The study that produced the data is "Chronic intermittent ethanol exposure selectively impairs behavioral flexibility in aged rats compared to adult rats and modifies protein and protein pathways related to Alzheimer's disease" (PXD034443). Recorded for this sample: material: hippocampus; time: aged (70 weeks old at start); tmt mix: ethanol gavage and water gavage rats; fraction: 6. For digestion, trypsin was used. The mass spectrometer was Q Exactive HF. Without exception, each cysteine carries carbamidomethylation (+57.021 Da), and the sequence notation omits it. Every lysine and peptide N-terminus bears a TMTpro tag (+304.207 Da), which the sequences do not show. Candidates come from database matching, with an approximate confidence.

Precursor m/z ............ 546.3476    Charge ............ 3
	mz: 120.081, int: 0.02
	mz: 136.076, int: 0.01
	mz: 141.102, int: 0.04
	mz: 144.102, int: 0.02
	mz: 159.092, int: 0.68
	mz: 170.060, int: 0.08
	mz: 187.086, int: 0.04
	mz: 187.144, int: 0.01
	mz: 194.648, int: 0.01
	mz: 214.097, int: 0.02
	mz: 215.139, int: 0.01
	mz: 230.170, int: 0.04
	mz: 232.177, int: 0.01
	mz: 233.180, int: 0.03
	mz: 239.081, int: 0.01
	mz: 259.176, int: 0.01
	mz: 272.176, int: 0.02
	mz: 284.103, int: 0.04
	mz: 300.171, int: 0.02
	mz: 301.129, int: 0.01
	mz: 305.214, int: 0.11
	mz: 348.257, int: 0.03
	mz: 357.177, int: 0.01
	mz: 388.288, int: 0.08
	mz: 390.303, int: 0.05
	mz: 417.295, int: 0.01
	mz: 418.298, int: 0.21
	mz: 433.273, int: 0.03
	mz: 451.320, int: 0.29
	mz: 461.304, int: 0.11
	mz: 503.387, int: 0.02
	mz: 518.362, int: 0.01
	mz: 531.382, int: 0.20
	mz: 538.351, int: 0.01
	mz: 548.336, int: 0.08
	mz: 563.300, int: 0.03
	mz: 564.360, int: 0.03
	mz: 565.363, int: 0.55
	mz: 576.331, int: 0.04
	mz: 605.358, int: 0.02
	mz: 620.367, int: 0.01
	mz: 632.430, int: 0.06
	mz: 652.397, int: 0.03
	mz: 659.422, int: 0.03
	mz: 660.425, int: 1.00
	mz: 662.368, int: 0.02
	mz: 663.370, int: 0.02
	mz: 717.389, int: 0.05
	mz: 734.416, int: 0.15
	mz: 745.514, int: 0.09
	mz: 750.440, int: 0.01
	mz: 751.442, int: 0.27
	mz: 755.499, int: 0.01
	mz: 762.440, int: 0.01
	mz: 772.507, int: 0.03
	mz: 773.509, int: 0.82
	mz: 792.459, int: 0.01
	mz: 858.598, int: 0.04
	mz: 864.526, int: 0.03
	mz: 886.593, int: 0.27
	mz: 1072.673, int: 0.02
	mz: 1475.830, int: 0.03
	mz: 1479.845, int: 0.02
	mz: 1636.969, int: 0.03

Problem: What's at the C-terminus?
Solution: That is lysine (K).

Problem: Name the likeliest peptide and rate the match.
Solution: LLELLWNK [confident, 99%]

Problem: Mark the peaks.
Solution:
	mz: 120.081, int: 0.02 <?>
	mz: 136.076, int: 0.01 <?>
	mz: 141.102, int: 0.04 <?>
	mz: 144.102, int: 0.02 <?>
	mz: 159.092, int: 0.68 <imm W>
	mz: 170.060, int: 0.08 <?>
	mz: 187.086, int: 0.04 <?>
	mz: 187.144, int: 0.01 <?>
	mz: 194.648, int: 0.01 <?>
	mz: 214.097, int: 0.02 <?>
	mz: 215.139, int: 0.01 <?>
	mz: 230.170, int: 0.04 <?>
	mz: 232.177, int: 0.01 <?>
	mz: 233.180, int: 0.03 <?>
	mz: 239.081, int: 0.01 <?>
	mz: 259.176, int: 0.01 <?>
	mz: 272.176, int: 0.02 <internal LW-CO>
	mz: 284.103, int: 0.04 <?>
	mz: 300.171, int: 0.02 <internal LW>
	mz: 301.129, int: 0.01 <internal WN>
	mz: 305.214, int: 0.11 <intact tag>
	mz: 348.257, int: 0.03 <?>
	mz: 357.177, int: 0.01 <?>
	mz: 388.288, int: 0.08 <?>
	mz: 390.303, int: 0.05 <a1>
	mz: 417.295, int: 0.01 <?>
	mz: 418.298, int: 0.21 <b1>
	mz: 433.273, int: 0.03 <?>
	mz: 451.320, int: 0.29 <y1>
	mz: 461.304, int: 0.11 <?>
	mz: 503.387, int: 0.02 <a2>
	mz: 518.362, int: 0.01 <?>
	mz: 531.382, int: 0.20 <b2>
	mz: 538.351, int: 0.01 <?>
	mz: 548.336, int: 0.08 <y2-NH3>
	mz: 563.300, int: 0.03 <?>
	mz: 564.360, int: 0.03 <?>
	mz: 565.363, int: 0.55 <y2>
	mz: 576.331, int: 0.04 <?>
	mz: 605.358, int: 0.02 <?>
	mz: 620.367, int: 0.01 <?>
	mz: 632.430, int: 0.06 <a3>
	mz: 652.397, int: 0.03 <?>
	mz: 659.422, int: 0.03 <?>
	mz: 660.425, int: 1.00 <b3>
	mz: 662.368, int: 0.02 <?>
	mz: 663.370, int: 0.02 <?>
	mz: 717.389, int: 0.05 <?>
	mz: 734.416, int: 0.15 <y3-NH3>
	mz: 745.514, int: 0.09 <a4>
	mz: 750.440, int: 0.01 <?>
	mz: 751.442, int: 0.27 <y3>
	mz: 755.499, int: 0.01 <b4-H2O>
	mz: 762.440, int: 0.01 <?>
	mz: 772.507, int: 0.03 <?>
	mz: 773.509, int: 0.82 <b4>
	mz: 792.459, int: 0.01 <?>
	mz: 858.598, int: 0.04 <a5>
	mz: 864.526, int: 0.03 <y4>
	mz: 886.593, int: 0.27 <b5>
	mz: 1072.673, int: 0.02 <b6>
	mz: 1475.830, int: 0.03 <?>
	mz: 1479.845, int: 0.02 <?>
	mz: 1636.969, int: 0.03 <?>

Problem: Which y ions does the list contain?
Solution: y1, y2, y3 and y4.

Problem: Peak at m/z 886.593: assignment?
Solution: m/z 886.593 is due to b5, that is, the first 5 residues (LLELL), charge 1+.

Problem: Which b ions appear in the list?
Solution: b1, b2, b3, b4, b5 and b6.

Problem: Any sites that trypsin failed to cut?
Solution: No missed cleavages.